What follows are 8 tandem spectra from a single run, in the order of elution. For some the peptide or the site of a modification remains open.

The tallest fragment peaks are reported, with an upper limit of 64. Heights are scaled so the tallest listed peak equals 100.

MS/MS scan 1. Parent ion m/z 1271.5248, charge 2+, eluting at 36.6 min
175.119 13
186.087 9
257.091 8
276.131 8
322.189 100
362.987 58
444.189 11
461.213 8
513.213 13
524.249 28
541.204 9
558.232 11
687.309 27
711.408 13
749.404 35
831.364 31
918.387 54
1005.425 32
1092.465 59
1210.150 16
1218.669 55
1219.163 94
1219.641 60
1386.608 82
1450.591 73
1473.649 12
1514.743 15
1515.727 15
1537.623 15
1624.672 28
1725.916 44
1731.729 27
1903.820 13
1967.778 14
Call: FGANANGN[Deamidated]GNSSPNM[Oxidation]SSSGSYSDFR [leaning, 65%] or FGANANGNGN[Deamidated]SSPNM[Oxidation]SSSGSYSDFR [doubtful, 15%] or FGANAN[Deamidated]GNGNSSPNM[Oxidation]SSSGSYSDFR [doubtful, 5%]
The site of the modification is ambiguous.
Protein match: PH domain-containing protein DDB_G0275795 (DDB_G0275795, Q1ZXL0)
Fragment matches, taking the likeliest candidate:
y1	175.12
internal AN	186.09
b3	276.13
y2	322.19
b5-NH3	444.19
b5	461.21
y4	524.25
b6-NH3	558.23
y5	687.31
y7	831.36
b10	918.39
y9	1005.43
y10	1092.47
b15	1450.59
b16	1537.62
y15	1624.67
y17-CH4SO	1731.73
y19	1967.78

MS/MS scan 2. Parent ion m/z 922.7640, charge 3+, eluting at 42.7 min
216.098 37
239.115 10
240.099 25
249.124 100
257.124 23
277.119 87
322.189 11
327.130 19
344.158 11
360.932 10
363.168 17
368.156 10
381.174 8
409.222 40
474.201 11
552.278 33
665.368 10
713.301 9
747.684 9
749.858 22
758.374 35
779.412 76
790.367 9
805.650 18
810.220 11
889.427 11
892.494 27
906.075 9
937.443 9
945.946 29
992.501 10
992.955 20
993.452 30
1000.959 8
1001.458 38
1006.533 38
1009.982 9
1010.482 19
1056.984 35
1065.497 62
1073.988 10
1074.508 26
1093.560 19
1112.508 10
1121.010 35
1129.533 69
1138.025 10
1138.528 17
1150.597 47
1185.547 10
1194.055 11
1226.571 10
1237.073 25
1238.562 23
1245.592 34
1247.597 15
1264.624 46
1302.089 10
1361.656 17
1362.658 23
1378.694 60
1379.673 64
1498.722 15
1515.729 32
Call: FESQQQQNNFHNNGSNINLE[Methyl]SFR [fairly confident, 90%]
Calculated mass: 2765.2542 Da; Precursor error: +5.8 ppm; Protein match: PH domain-containing protein DDB_G0275795 (DDB_G0275795, Q1ZXL0)
Fragment matches:
internal SQ	216.10
a2	249.12
internal QQ	257.12
b2	277.12
y2	322.19
internal SQQ	344.16
y3	409.22
b4-H2O	474.20
y4	552.28
y5	665.37
y13-NH3++	749.86
y13++	758.37
y6	779.41
y7	892.49
y16-NH3++	937.44
y16++	945.95
y17-H2O++	1000.96
y17-NH3++	1001.46
y8	1006.53
y17++	1009.98
y17++ isotope	1010.48
y18-NH3++	1065.50
y18++	1073.99
y9	1093.56
y19-NH3++	1129.53
y19++	1138.03
y19++ isotope	1138.53
y10	1150.60
y21-NH3++	1237.07
y21++	1245.59
y11-NH3	1247.60
y11	1264.62
y12-NH3	1361.66
y12-NH3 isotope	1362.66
y12	1378.69
y13-NH3	1498.72
y13	1515.73

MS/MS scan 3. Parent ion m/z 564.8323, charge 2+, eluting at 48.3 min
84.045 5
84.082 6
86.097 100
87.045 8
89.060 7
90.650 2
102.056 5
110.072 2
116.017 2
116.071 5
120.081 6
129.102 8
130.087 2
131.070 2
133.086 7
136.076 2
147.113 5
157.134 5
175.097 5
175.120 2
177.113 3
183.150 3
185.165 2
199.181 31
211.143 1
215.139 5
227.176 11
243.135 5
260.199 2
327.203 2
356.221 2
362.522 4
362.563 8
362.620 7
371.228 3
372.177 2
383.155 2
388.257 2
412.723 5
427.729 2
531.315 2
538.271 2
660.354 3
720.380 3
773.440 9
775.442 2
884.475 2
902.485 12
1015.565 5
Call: ILELEE[Methyl]QLK [fairly confident, 85%]
Calculated mass: 1127.6438 Da; Precursor error: +5.5 ppm; Protein match: PH domain-containing protein DDB_G0275795 (DDB_G0275795, Q1ZXL0)
Fragment matches:
E-H2O immonium	84.05
K-NH3 immonium	84.08
L/I immonium	86.10
E immonium	102.06
y1-H2O	129.10
y1-NH3	130.09
y1	147.11
a2	199.18
internal LE-CO	215.14
b2	227.18
internal LE	243.14
y2	260.20
b3	356.22
y3-NH3	371.23
internal ELE	372.18
y3	388.26
y4	531.32
y5	660.35
y6	773.44
y7-H2O	884.48
y7	902.49
y8	1015.57

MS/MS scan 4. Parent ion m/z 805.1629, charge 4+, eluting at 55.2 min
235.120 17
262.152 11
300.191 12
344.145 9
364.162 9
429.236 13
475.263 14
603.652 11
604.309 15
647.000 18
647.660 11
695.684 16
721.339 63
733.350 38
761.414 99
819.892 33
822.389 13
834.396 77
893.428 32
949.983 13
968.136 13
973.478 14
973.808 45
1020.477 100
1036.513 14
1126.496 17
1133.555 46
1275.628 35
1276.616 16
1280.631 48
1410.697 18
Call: IK[Carboxymethyl]ELESSRPVETFPHEFLWTEEVNSR [tentative, 40%]
Fragment matches:
internal PH	235.12
y2	262.15
b2	300.19
internal PHE	364.16
b3	429.24
y4	475.26
b15+++	603.65
y5	604.31
b17+++	695.68
y6	733.35
y13++	822.39
y7	834.40
y24+++	973.48
y24+++ isotope	973.81
y8	1020.48
y9	1133.56
y10	1280.63
b12-NH3	1410.70

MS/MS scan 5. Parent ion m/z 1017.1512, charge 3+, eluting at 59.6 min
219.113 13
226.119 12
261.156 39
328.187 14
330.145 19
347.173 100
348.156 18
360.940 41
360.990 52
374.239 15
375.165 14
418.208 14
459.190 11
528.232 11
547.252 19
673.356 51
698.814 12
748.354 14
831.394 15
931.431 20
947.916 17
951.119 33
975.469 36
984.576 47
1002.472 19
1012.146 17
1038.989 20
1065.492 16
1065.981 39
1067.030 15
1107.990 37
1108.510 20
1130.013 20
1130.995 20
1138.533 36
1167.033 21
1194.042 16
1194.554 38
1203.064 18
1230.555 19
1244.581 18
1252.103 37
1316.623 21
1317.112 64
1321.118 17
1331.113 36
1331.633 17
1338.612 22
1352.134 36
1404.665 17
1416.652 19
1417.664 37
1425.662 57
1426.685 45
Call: AQFAEVQEQLNQVHSLVDSNTPSDLNK, carrying a calcium ion in place of two protons (+37.947 Da) at an undetermined site [tentative, 40%]
Fragment matches:
y2	261.16
internal LVD	328.19
b3-NH3	330.15
b3	347.17
internal FAE	348.16
y3	374.24
b4	418.21
b5	547.25
y6	673.36
y9	975.47
b20-NH3++	1130.01
b20++	1138.53
y21-NH3++	1194.04
y21-NH3++ isotope	1194.55
y22++	1252.10
y23++	1316.62
b24++	1338.61
y24++	1352.13
y25-H2O++	1416.65
y25++	1425.66

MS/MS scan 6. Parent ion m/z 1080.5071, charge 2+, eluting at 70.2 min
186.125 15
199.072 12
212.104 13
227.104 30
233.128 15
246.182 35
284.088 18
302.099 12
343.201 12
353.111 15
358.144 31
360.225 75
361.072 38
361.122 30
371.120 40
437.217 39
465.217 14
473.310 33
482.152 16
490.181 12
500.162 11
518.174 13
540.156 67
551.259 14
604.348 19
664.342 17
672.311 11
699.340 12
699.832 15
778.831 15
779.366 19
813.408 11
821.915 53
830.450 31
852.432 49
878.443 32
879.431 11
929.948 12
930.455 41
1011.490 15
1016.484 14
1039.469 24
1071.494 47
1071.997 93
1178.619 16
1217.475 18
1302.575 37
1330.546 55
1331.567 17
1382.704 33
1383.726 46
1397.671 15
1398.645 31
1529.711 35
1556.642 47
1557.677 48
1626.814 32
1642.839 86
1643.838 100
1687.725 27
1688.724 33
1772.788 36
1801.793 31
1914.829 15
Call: unknown

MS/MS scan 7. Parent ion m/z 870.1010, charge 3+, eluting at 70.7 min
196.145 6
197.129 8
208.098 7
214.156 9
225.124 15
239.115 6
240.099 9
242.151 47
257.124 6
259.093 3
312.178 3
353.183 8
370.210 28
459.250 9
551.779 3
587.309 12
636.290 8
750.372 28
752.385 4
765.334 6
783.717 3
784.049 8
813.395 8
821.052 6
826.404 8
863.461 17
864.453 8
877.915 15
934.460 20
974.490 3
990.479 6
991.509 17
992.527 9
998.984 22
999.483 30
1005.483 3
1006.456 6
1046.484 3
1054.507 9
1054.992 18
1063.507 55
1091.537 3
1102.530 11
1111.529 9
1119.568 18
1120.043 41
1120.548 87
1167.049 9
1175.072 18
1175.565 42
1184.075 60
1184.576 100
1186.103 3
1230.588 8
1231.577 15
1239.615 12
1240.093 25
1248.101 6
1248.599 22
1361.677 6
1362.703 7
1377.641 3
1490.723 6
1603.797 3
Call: IQQIEELENQLEQQLYQFHR with a sodium ion in place of a proton (+21.982 Da) (unlocalised) [fairly confident, 90%]
Protein match: PH domain-containing protein DDB_G0275795 (DDB_G0275795, Q1ZXL0)
Fragment matches:
a2	214.16
b2-NH3	225.12
b2	242.15
internal QQ	257.12
internal EE	259.09
y2	312.18
b3-NH3	353.18
b3	370.21
y3	459.25
y8-NH3++	551.78
y4	587.31
y5	750.37
y6	863.46
y13++	877.92
y14++	934.46
y7-NH3	974.49
y15-NH3++	990.48
y7	991.51
y15++	998.98
y15++ isotope	999.48
b8	1005.48
y16-H2O++	1054.51
y16-NH3++	1054.99
y16++	1063.51
y8-NH3	1102.53
y17-NH3++	1111.53
y8	1119.57
y17++	1120.04
y17++ isotope	1120.55
y18-H2O++	1175.07
y18-NH3++	1175.57
y18++	1184.08
y18++ isotope	1184.58
y9-H2O	1230.59
y9-NH3	1231.58
y19++	1248.10
y9	1248.60
y10	1361.68
y12	1603.80

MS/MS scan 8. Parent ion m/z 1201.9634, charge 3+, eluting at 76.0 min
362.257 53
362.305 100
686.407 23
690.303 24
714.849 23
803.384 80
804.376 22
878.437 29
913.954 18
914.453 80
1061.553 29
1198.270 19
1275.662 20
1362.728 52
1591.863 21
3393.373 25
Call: GGDHSVHLPVWQNLSAGAIAGTASTLFNNPLDTIK isolated at M+2 [tentative, 60%]
Fragment matches:
y6	686.41
b7	690.30
b8	803.38
b17++	878.44
b18++	913.95
b18++ isotope	914.45
y9	1061.55
y12	1362.73
y15	1591.86

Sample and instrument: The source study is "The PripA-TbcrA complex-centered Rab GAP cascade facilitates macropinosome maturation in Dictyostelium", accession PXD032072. The sample under study is from Dictyostelium discoideum. The study identifies the PripA-TbcrA complex acting as a Rab GAP cascade during macropinosome maturation in Dictyostelium. Proteins bound to PripA-GFP were pulled down with anti-GFP beads, separated by SDS-PAGE, and each lane was cut into three slices for LC-MS/MS. Protein cleavage by trypsin. Instrument = Q Exactive; fragmentation = HCD.